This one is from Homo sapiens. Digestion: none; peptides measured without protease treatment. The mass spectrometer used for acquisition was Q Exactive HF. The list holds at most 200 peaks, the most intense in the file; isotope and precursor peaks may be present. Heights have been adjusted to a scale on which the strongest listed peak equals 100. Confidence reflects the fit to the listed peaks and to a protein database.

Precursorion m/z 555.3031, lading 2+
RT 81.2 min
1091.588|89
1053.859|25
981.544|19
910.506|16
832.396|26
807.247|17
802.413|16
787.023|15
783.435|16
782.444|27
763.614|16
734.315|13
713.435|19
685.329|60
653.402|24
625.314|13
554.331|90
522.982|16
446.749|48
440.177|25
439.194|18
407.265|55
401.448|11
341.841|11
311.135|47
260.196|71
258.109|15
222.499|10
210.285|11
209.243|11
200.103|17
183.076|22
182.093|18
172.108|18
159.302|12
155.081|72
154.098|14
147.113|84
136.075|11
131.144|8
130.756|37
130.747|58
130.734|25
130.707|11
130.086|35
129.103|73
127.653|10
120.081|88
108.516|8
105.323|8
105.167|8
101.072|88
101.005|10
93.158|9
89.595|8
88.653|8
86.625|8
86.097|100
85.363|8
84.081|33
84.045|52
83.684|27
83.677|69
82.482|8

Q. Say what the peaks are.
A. y1 +K = 147.113; y2 +L = 260.196; y3 +F = 407.265; y5 +VF = 653.402; y6 +E = 782.444; y7 +Q = 910.506; y8 +A = 981.544; b2 +QA = 200.103; y1-H2O = 129.103; y1-NH3 = 130.086; y7-H2O²⁺ = 446.749; b2-H2O = 182.093; b2-NH3 = 183.076; b3-NH3 = 311.135; b4-H2O = 439.194; b4-NH3 = 440.177; b6-H2O = 685.329; b7-H2O = 832.396; a1 = 101.072; a2 = 172.108; QE internal = 258.109; immonium E-H2O = 84.045; immonium K-NH3 = 84.081; immonium L/I = 86.097; immonium F = 120.081

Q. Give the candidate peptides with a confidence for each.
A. QAQEVFFLK
Chance of being right: 99%

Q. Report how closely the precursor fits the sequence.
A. The mass error is 0.0 ppm, as the calculated m/z is 555.3031.

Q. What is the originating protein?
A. Programmed cell death 6-interacting protein (PDCD6IP, Q8WUM4), residues 194 to 202.

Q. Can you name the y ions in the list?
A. y1, y2, y3, y5, y6, y7 and y8.